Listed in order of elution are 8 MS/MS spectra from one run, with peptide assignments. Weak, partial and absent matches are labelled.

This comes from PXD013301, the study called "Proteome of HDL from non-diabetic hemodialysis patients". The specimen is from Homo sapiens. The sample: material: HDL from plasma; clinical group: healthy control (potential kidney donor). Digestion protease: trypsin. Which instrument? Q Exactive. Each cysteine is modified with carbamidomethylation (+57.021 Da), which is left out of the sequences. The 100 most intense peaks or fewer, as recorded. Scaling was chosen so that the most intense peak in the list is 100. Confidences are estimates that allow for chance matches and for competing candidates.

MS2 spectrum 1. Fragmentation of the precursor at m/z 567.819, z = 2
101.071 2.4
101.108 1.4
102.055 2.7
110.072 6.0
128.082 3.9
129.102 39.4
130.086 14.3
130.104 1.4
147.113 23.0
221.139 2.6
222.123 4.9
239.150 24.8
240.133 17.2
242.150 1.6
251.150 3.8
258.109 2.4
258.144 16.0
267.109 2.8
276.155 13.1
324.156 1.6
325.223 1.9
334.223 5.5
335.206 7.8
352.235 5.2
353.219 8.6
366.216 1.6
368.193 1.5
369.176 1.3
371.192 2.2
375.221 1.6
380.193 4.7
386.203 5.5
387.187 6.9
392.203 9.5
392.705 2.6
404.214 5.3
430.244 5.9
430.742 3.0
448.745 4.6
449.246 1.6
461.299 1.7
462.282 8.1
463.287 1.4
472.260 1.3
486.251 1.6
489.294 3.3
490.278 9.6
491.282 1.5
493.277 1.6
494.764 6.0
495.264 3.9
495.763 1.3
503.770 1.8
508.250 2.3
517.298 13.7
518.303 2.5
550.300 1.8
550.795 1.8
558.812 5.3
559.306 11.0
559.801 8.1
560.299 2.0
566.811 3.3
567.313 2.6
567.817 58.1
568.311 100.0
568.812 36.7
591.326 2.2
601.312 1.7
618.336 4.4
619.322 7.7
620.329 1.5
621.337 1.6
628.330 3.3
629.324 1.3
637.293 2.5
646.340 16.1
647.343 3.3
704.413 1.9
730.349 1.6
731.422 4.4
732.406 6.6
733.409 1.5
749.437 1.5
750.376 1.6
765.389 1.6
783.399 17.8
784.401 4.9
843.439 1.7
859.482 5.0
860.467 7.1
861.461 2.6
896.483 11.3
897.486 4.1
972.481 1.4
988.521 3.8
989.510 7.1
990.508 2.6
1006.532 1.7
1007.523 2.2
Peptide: no confident match

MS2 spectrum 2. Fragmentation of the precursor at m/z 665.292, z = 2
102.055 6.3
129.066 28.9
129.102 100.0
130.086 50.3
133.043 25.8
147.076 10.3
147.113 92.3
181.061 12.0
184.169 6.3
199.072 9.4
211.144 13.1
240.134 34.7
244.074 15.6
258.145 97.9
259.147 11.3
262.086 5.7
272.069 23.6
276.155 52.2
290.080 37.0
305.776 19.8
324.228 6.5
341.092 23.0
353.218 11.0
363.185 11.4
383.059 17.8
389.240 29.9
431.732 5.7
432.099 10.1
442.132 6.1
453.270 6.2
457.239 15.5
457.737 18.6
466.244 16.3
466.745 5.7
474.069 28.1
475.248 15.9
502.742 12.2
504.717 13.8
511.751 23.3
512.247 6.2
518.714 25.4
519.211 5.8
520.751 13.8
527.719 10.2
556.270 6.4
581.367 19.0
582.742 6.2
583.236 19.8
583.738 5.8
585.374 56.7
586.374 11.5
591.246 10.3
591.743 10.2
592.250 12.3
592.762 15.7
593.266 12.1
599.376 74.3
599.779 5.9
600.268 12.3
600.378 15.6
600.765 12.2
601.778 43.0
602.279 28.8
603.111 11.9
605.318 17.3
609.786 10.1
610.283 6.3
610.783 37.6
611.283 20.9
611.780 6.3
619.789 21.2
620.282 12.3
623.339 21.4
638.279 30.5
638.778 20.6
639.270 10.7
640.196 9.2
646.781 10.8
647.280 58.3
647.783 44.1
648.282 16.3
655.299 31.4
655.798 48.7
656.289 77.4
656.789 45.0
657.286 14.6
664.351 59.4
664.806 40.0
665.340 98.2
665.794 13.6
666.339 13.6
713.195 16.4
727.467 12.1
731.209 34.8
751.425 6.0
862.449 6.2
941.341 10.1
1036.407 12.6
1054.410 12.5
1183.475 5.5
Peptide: ECCEKPLLEK, carrying an aluminium ion in place of three protons (+23.958 Da) at an undetermined site - fairly confident
Fragment ions: a(1) 102.055, y(1)-H2O 129.102, y(1)-NH3 130.086, imm C(cam) 133.043, y(1) 147.113, internal-PL 211.144, y(2)-H2O 258.145, y(2)-H2O iso1 259.147, a(2) 262.086, b(2)-H2O 272.069, y(2) 276.155, b(2) 290.080, internal-PLL 324.228, y(3) 389.240, y(7)-H2O++ 431.732, b(3)-H2O 432.099, internal-CE[Cation:Al]K 442.132, internal-PLLE 453.270, internal-CCE[Cation:Al] 474.069, y(8)-H2O++ 511.751, b(8)-H2O++ 518.714, b(8)-H2O++ iso1 519.211, y(8)++ 520.751, b(8)++ 527.719, y(5)-H2O 581.367, b(9)-H2O++ 583.236, b(9)-H2O++ iso1 583.738, b(9)++ 592.250, y(5) 599.376, y(5) iso1 600.378, b(4) 603.111, precursor-H2O++ 656.289, precursor-H2O++ iso1 656.789, precursor-H2O++ iso2 657.286, b(5)-H2O 713.195, y(6) 727.467, b(5) 731.209, y(7)-H2O 862.449, b(7) 941.341, b(8)-H2O 1036.407, b(8) 1054.410, b(9) 1183.475

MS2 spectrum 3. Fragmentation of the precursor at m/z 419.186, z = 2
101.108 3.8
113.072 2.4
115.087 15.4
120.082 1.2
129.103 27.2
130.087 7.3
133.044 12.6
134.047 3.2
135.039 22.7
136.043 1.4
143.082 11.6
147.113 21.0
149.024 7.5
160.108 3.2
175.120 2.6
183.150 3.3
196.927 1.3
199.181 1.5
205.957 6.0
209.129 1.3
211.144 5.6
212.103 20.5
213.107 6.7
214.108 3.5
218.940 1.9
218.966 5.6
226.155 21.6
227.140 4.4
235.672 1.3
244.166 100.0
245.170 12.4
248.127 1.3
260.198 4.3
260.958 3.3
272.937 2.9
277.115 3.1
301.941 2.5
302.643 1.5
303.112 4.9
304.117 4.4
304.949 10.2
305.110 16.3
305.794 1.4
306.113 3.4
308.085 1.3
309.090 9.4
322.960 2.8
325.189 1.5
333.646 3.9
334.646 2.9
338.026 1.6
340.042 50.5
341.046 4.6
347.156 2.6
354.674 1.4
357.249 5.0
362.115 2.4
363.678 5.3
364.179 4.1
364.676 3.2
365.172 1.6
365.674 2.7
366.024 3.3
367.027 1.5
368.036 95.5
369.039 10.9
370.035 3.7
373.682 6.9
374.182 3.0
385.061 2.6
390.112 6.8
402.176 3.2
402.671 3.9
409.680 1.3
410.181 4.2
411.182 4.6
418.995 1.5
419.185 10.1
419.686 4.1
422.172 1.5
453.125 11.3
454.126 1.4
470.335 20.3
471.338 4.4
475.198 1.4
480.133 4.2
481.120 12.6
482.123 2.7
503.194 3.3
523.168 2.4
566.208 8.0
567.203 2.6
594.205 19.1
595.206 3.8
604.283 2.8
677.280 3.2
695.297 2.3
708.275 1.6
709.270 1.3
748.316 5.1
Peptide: AQDLPLK, carrying an iron(III) ion in place of three protons (+52.911 Da) at an undetermined site - leaning
Fragment ions: imm K 101.108, y(1)-H2O 129.103, y(1)-NH3 130.087, y(1) 147.113, y(4)++ 235.672, y(2) 260.198, a(3) 340.042, a(3) iso1 341.046, y(3) 357.249, b(3) 368.036, b(3) iso1 369.039, precursor-H2O++ 410.181, y(4) 470.335, y(4) iso1 471.338, b(4) 481.120, b(4) iso1 482.123, y(6)-H2O 748.316

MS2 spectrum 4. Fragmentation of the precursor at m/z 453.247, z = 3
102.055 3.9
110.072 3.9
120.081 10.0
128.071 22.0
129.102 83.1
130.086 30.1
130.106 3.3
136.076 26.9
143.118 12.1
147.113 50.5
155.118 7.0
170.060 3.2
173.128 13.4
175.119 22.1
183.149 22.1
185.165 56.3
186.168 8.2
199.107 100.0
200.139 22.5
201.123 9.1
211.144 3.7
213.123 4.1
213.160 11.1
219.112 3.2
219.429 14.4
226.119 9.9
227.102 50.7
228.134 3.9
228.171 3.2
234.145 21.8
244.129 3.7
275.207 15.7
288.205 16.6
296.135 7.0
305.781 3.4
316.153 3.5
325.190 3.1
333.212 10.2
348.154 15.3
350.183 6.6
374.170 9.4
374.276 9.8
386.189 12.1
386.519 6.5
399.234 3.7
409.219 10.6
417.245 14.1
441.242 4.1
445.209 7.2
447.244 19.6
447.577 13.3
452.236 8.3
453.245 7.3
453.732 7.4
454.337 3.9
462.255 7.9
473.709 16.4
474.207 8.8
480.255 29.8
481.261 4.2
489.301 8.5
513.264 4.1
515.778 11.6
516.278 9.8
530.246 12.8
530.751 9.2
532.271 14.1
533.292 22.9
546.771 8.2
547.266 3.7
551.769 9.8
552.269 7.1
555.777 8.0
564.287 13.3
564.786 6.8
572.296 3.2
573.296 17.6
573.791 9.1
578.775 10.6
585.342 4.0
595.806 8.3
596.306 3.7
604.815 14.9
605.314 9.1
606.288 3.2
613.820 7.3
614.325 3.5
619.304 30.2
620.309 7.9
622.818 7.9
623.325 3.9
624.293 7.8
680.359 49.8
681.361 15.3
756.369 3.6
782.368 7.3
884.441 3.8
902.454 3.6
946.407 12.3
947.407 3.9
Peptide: LVDKFLEDVKK with an aluminium ion in place of three protons (+23.958 Da) (unlocalised) - fairly confident
Fragment ions: imm F 120.081, y(1)-H2O 129.102, y(1)-NH3 130.086, y(1)-H2O iso1 130.106, y(1) 147.113, a(2) 185.165, a(2) iso1 186.168, b(2) 213.160, y(2) 275.207, y(3) 374.276, precursor-H2O+++ 447.244, precursor-H2O+++ iso1 447.577, precursor+++ 453.245, y(4) 489.301, y(8)++ 515.778, y(8)++ iso1 516.278, y(9)-H2O++ 564.287, y(9)-H2O++ iso1 564.786, y(9)++ 573.296, b(5)-H2O 585.342, y(10)-H2O++ 613.820, y(10)-H2O++ iso1 614.325, y(10)++ 622.818, y(10)++ iso1 623.325, y(5)-H2O 624.293, y(7)-H2O 884.441, y(7) 902.454

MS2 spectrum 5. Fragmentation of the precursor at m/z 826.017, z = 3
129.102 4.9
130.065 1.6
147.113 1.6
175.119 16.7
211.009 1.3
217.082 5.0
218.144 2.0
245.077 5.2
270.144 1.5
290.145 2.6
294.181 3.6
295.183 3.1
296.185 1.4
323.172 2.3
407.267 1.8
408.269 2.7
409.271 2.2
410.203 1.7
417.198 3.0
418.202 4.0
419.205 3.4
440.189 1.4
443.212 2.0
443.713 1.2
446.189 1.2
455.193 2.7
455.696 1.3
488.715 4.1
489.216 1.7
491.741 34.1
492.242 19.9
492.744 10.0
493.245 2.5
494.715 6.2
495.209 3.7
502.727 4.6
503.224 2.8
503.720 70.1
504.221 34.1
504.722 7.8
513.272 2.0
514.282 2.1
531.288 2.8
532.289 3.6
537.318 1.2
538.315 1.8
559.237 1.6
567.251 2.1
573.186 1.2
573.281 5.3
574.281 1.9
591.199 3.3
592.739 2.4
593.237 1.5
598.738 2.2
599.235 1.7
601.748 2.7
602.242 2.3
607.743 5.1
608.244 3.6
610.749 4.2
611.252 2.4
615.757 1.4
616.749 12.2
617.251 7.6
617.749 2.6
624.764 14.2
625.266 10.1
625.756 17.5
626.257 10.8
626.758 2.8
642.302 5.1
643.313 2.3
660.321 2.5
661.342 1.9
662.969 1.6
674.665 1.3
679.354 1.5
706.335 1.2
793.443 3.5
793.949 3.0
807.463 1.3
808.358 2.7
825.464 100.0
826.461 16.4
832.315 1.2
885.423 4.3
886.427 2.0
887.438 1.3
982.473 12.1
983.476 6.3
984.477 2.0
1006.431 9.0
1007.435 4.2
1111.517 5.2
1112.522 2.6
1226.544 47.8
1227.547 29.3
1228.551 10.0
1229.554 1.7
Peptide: none found

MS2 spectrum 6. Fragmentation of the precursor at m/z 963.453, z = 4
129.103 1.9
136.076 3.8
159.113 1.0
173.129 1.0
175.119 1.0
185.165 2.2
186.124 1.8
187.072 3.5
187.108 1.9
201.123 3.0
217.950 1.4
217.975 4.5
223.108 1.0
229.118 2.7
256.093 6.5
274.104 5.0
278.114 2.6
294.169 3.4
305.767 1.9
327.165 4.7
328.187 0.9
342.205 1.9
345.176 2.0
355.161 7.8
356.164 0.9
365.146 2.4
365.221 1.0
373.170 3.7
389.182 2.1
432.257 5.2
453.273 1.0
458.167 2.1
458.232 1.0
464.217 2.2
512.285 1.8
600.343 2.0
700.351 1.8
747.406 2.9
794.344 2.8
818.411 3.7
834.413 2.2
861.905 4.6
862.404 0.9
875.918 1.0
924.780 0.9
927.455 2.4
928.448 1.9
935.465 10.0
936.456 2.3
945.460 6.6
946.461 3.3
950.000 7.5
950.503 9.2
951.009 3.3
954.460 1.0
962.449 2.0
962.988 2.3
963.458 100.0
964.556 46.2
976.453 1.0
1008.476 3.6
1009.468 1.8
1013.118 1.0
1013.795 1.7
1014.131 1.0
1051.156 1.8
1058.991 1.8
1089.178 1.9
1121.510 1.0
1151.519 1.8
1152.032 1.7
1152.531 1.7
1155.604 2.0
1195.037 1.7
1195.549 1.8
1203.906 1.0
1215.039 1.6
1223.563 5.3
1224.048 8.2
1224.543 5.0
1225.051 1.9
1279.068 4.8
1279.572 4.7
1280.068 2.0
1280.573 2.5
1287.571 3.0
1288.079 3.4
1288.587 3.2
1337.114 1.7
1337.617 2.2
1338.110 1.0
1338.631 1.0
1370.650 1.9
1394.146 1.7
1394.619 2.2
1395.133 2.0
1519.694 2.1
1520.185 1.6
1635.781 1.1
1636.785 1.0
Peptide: ADSVVDLLSYNVQGSGETTYDHKNTFTLSCDGSLR picked at isotope +1 - leaning; alternatively ADSVVDLLSYN[Deamidated]VQGSGETTYDHKNTFTLSCDGSLR - doubtful
Either deamidation, or the instrument picked a heavier isotope.
Fragment ions for the leading candidate: imm Y 136.076, y(1) 175.119, b(2) 187.072, b(3)-H2O 256.093, b(3) 274.104, internal-VDL 328.187, internal-DLL 342.205, a(4) 345.176, b(4)-H2O 355.161, b(4)-H2O iso1 356.164, internal-SYN 365.146, b(4) 373.170, y(4) 432.257, internal-SYNV 464.217, b(7) 700.351, y(7) 794.344, y(14)++ 818.411, y(15)++ 875.918, y(9) 1008.476, y(27)+++ 1013.118, y(20)++ 1151.519, y(21)++ 1195.037, y(22)-NH3++ 1215.039, y(22)++ 1223.563, y(23)-NH3++ 1279.068, y(23)-NH3++ iso1 1279.572, y(23)-NH3++ iso2 1280.068, y(23)-NH3++ iso3 1280.573, y(23)++ 1287.571, y(23)++ iso1 1288.079, y(23)++ iso2 1288.587, y(24)++ 1337.114, y(24)++ iso1 1337.617, y(24)++ iso2 1338.110, y(12) 1370.650, y(25)++ 1394.146, b(28)-H2O++ 1519.694, b(28)-H2O++ iso1 1520.185, y(14) 1635.781, y(14) iso1 1636.785

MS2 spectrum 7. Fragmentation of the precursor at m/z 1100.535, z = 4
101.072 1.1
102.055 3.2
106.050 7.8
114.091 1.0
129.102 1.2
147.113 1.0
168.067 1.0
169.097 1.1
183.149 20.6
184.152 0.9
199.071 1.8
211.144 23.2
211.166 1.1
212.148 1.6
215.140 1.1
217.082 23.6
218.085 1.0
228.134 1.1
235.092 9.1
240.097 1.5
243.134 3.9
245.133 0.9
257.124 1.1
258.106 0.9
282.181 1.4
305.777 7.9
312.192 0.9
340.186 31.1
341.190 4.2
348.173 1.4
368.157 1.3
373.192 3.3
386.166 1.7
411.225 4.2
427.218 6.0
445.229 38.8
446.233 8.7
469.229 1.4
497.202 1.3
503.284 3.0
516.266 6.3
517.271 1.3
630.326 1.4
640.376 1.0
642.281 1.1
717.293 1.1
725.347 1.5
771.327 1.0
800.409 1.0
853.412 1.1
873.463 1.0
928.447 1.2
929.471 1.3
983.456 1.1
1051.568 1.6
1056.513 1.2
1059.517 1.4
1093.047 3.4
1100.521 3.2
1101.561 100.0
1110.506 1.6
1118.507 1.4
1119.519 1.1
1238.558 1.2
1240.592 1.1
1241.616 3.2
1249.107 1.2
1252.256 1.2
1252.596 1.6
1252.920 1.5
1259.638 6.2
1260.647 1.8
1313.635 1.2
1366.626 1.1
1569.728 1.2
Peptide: EKESQDKTLSLPELEQQQEQQQEQQQEQVQM[Oxidation]LAPLES picked at isotope +1 - leaning
Fragment ions: imm Q 101.072, a(1) 102.055, y(1) 106.050, internal-AP 169.097, internal-LP-CO 183.149, internal-LP-CO iso1 184.152, internal-LP 211.144, internal-LP iso1 212.148, internal-TL 215.140, y(2)-H2O 217.082, y(2)-H2O iso1 218.085, internal-QV 228.134, y(2) 235.092, internal-EQ-H2O 240.097, internal-EL 243.134, internal-QQ 257.124, internal-EQ 258.106, internal-LAP 282.181, internal-LPE 340.186, internal-LPE iso1 341.190, y(3) 348.173, internal-EQQ-H2O 368.157, internal-EQQ 386.166, internal-APLE 411.225, y(4)-H2O 427.218, y(4) 445.229, y(4) iso1 446.233, internal-PELE 469.229, y(5) 516.266, y(5) iso1 517.271, b(11)++ 630.326, b(6) 717.293, internal-PELEQQ 725.347, b(8)-H2O 928.447, b(18)++ 1056.513, b(9) 1059.517, b(21)-NH3++ 1240.592, b(11)-H2O 1241.616, b(21)++ 1249.107, b(11) 1259.638, b(11) iso1 1260.647, b(26)++ 1569.728

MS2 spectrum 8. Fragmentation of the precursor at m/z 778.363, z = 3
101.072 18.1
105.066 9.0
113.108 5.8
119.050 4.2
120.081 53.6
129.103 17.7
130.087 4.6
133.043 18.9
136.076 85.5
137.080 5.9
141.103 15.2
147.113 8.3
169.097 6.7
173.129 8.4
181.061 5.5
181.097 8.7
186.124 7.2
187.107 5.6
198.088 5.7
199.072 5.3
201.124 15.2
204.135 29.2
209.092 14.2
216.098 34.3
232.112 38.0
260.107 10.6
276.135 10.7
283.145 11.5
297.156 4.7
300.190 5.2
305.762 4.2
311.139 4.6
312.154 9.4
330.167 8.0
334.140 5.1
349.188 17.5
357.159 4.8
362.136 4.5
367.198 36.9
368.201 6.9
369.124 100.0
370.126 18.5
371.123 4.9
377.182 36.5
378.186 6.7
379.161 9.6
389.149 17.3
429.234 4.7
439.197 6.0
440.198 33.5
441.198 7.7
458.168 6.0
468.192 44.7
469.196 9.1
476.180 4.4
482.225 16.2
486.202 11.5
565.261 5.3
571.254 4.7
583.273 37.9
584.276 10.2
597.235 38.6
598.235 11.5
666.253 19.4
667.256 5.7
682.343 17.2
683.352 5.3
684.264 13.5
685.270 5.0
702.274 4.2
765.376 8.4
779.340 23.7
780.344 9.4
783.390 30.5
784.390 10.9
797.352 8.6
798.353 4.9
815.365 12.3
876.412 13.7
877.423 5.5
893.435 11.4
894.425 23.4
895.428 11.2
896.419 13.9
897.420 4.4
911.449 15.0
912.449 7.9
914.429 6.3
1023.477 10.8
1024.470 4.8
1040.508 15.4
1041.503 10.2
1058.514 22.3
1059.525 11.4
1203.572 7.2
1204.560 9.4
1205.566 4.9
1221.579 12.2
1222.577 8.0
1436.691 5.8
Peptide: no confident match